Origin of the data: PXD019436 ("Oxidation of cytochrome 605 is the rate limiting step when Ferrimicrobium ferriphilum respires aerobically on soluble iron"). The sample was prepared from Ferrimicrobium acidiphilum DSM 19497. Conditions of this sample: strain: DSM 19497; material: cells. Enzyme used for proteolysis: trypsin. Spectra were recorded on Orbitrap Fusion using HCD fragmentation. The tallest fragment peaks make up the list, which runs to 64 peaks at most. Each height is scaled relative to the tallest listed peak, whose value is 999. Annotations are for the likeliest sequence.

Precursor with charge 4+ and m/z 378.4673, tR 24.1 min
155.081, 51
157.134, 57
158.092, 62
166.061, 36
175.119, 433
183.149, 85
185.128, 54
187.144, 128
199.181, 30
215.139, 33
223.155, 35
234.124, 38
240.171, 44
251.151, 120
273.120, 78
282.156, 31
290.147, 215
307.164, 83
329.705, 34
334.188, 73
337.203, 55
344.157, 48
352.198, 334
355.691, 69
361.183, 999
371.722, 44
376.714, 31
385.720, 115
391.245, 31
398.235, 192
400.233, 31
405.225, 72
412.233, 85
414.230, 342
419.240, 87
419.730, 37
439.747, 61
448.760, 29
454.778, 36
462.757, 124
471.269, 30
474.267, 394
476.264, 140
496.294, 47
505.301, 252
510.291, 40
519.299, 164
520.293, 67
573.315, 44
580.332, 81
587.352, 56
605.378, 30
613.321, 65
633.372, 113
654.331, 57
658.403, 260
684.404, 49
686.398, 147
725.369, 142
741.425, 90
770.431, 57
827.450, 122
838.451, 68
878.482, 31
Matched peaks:
- 155.081: int(GP)
- 157.134: int(AI-CO)
- 158.092: y1-NH3
- 175.119: y1
- 185.128: int(AI)
- 187.144: a2
- 215.139: b2
- 223.155: int(LH-CO)
- 251.151: int(LH)
- 273.120: y2-NH3
- 290.147: y2
- 334.188: b3-H2O
- 344.157: y3-NH3
- 352.198: b3
- 361.183: y3
- 376.714: b7-H2O^2
- 385.720: b7^2
- 405.225: b8-H2O^2
- 414.230: b8^2
- 419.240: int(LHPA)
- 439.747: y8^2
- 462.757: b9^2
- 474.267: y4
- 476.264: int(PAIHG)
- 510.291: b10-H2O^2
- 519.299: b10^2
- 520.293: b5
- 573.315: int(PAIHGP)
- 580.332: y11^2
- 587.352: y5
- 605.378: a6
- 633.372: b6
- 684.404: y6
- 741.425: y7
- 770.431: b7
- 827.450: b8
- 878.482: y8
Top hit: TLHPAIHGPILADR (prob. 99%)
Elemental formula: C68H111N21O18
Theoretical neutral mass: 1509.8416 Da
Precursor mass error: -1.0 ppm
Intensity explained: 71%
Cleavages seen: 11 of 13
Source protein: Bifunctional purine biosynthesis protein PurH (purH, A0A0D8FSY9)
Observed mass: 1509.840 Da
Order not fixed by the main ion series: T1-L2, P4-A5